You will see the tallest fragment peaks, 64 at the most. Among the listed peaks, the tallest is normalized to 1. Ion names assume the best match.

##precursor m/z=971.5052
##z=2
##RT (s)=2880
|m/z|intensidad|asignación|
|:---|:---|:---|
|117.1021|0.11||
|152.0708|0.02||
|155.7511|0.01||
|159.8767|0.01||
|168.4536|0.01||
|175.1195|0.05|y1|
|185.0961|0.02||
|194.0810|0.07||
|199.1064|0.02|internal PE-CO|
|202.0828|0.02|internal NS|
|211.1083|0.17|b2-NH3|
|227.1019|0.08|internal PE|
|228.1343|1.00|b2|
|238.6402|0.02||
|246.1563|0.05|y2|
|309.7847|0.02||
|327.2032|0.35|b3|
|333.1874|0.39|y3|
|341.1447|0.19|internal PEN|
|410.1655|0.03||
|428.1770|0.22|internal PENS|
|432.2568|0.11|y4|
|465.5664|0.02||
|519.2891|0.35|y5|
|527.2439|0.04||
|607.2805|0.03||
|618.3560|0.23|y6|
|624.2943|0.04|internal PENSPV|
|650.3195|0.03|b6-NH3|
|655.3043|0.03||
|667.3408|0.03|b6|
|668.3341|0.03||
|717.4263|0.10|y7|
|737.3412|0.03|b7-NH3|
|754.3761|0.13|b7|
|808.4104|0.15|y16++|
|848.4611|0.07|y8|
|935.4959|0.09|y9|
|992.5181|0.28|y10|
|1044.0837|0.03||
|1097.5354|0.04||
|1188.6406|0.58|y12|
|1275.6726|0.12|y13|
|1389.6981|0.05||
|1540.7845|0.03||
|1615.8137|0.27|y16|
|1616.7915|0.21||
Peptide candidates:
#1 VQVPENSPVGSMVVSVSAR: 0.99
PTMs: none
Chemical formula: C82H140N24O28S
Precursor error: -1.6 ppm
Matched intensity: 86%
Backbone bonds with an ion: 14 of 18
Protein match: Protocadherin beta-7 (PCDHB7, Q9Y5E2)
Residues: 249-267
Protein's organism: Homo sapiens
Order not fixed by the main ion series: V1-Q2, P4-N6, P8-V9

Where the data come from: Taxonomy: Homo sapiens. Protease for the digest: trypsin. For these spectra the fragmentation method was HCD.